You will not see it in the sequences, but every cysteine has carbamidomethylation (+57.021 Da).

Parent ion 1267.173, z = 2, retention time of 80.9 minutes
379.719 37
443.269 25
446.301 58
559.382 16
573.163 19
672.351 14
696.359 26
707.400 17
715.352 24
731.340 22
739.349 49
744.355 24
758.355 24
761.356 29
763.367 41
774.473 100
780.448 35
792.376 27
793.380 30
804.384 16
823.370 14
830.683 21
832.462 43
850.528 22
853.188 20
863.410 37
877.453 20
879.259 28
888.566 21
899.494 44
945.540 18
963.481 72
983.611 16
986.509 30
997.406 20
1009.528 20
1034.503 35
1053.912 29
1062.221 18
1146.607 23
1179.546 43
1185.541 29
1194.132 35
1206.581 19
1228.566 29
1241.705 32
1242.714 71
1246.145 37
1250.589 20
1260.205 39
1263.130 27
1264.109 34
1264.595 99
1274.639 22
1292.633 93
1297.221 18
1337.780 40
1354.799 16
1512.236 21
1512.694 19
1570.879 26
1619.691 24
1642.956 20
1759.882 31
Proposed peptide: SLDVSFNSISELPEQIGSAISLVK, 90%
Intensity explained: 29%
Observed mass: 2532.331 Da
Order taken from the database: S1-N7, S8-I9, S10-E11, P13-I16, G17-A19, S21-K24
Fragment ions: 446.30 y4; 559.38 y5; 763.37 b7; 774.47 y8; 963.48 b9; 1179.55 b11; 1241.71 y12; 1274.64 b12-H2O; 1292.63 b12; 1337.78 y13-NH3; 1354.80 y13; 1570.88 y15; 1759.88 b16

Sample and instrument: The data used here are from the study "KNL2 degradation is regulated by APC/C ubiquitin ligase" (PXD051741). The sample originates from Arabidopsis thaliana. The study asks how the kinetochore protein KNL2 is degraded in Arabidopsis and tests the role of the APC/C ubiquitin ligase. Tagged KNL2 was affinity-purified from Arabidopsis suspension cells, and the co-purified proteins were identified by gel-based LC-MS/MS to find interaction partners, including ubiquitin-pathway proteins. Sample details: extract: IgG bead affinity purification, in-gel tryptic digest. Peptides were produced with trypsin as the protease. Spectrometer: maXis.